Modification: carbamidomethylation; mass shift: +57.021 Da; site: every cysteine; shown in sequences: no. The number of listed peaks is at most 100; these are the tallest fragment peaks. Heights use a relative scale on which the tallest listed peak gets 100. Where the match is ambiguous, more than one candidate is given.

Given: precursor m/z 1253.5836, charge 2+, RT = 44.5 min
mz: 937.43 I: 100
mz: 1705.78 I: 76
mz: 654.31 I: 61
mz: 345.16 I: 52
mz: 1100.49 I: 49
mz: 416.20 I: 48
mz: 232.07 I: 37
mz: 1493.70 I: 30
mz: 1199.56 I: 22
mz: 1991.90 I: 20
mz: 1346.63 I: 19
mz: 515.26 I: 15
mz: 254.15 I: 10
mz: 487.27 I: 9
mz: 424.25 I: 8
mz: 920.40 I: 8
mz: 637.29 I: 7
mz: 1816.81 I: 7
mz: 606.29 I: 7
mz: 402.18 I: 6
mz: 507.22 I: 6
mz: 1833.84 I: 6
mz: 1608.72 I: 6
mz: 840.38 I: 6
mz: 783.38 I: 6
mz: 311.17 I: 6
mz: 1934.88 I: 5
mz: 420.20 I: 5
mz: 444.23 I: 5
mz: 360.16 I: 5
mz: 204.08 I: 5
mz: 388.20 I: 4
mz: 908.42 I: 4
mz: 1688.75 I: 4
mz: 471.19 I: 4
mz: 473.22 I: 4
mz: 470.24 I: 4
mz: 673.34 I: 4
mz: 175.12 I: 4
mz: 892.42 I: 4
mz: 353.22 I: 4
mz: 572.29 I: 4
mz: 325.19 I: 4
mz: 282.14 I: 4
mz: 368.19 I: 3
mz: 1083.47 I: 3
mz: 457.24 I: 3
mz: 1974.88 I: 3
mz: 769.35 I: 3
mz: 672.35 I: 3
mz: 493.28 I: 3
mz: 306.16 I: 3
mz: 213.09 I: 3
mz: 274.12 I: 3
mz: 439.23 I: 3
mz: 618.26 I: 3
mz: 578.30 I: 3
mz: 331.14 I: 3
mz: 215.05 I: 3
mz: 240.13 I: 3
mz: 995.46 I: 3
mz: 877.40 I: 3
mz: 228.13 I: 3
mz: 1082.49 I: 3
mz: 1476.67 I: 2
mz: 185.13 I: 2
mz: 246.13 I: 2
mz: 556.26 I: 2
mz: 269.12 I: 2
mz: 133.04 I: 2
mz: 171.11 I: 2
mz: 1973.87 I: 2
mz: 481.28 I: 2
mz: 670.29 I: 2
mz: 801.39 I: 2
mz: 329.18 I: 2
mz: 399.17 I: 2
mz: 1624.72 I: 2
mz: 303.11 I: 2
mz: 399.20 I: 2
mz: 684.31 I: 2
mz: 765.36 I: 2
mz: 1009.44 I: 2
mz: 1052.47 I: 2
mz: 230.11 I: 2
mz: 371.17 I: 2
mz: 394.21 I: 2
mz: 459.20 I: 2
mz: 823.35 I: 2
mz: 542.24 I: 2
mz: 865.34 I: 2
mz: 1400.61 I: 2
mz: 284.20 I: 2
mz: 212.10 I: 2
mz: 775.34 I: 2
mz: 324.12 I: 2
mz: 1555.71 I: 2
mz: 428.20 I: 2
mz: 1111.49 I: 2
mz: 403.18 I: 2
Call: ACIAVGTQPDFFVYPGEPHNMR [almost certain, 99%]
Modified residues: only the fixed ones; Formula: C112H164N30O32S2; Calculated mass: 2505.1569 Da; Precursor error: -1.7 ppm; Precursor neutral mass: 2505.153 Da
Fragment ions: [(175.12, "y1"), (306.16, "y2"), (420.20, "y3"), (654.31, "y5"), (840.38, "y7"), (937.43, "y8"), (1100.49, "y9"), (1199.56, "y10"), (1346.63, "y11"), (1493.70, "y12"), (1608.72, "y13"), (1705.78, "y14"), (1833.84, "y15"), (1934.88, "y16"), (1991.90, "y17"), (232.07, "b2"), (345.16, "b3"), (416.20, "b4"), (515.26, "b5"), (572.29, "b6"), (673.34, "b7"), (801.39, "b8"), (403.18, "y3-NH3"), (637.29, "y5-NH3"), (823.35, "y7-NH3"), (920.40, "y8-NH3"), (1082.49, "y9-H2O"), (1083.47, "y9-NH3"), (1476.67, "y12-NH3"), (1688.75, "y14-NH3"), (1816.81, "y15-NH3"), (908.42, "y15-H2O²⁺"), (1974.88, "y17-NH3"), (783.38, "b8-H2O"), (995.46, "b10-H2O"), (204.08, "a2"), (388.20, "a4"), (487.27, "a5"), (171.11, "AV internal"), (185.13, "IA internal"), (212.10, "TQ-H2O internal"), (213.09, "PD internal"), (228.13, "AVG internal"), (230.11, "TQ internal"), (246.13, "CI-CO internal"), (274.12, "CI internal"), (284.20, "IAV internal"), (329.18, "AVGT internal"), (360.16, "PDF internal"), (394.21, "FFV internal"), (444.23, "CIAV internal"), (507.22, "PDFF internal"), (606.29, "PDFFV internal"), (769.35, "PDFFVY internal"), (133.04, "imm C(cam)")]

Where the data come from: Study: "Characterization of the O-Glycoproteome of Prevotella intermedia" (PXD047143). The sample was prepared from Prevotella intermedia ATCC 25611 = DSM 20706. Sample details: strain: ATCC 25611. Protease: trypsin. The experiment used Orbitrap Fusion Lumos as its mass spectrometer.